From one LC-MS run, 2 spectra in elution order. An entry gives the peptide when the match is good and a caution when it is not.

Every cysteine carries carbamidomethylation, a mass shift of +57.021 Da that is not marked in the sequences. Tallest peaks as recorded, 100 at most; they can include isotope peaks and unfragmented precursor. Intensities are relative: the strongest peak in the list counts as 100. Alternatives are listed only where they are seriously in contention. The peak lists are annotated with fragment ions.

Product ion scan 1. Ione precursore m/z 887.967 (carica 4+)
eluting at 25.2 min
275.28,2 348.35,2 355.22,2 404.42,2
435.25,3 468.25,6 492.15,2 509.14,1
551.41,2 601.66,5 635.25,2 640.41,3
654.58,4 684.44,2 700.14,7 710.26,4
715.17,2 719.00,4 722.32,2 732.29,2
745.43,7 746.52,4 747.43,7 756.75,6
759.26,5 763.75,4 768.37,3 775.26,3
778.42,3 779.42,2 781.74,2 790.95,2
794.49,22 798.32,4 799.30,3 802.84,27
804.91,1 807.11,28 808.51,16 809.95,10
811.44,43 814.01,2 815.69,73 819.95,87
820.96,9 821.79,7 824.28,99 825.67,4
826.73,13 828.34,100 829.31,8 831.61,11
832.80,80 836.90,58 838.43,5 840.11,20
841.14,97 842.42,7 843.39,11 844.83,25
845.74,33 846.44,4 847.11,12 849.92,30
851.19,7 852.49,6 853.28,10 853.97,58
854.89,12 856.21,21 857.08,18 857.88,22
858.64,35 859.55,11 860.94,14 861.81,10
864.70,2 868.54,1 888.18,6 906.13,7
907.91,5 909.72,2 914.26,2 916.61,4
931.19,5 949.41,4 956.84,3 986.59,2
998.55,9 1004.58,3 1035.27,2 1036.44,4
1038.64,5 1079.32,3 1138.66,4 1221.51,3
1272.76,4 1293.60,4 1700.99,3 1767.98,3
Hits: unassigned

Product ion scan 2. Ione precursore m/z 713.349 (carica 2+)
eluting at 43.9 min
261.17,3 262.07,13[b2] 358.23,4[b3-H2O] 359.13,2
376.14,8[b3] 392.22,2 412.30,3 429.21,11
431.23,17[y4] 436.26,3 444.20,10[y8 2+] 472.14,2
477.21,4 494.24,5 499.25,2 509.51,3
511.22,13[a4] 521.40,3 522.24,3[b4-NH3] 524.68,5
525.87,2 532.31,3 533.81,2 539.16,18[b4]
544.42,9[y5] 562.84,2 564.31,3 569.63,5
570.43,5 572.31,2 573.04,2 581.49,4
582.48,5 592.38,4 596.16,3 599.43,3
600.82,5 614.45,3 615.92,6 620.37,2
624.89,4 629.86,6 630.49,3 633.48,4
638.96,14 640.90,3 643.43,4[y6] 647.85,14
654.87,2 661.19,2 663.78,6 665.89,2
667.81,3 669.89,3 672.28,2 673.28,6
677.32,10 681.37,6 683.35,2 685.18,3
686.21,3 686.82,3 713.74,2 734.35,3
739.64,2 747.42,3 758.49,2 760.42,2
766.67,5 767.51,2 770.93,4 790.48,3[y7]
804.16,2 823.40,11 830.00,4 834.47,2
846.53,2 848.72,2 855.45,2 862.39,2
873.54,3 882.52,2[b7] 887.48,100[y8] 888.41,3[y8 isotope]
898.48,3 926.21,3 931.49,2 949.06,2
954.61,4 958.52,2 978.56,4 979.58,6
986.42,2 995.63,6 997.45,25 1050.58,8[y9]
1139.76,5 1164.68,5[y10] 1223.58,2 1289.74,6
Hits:
#1 FNNYPM[+15.9949]VLGAQR (99%)
Species: Rattus norvegicus

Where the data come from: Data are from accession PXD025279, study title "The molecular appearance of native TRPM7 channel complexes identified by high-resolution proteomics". Digestion of the proteins employed trypsin. What were the spectra measured on? LTQ Orbitrap Elite. Fragment m/z values are accurate only to about 0.5.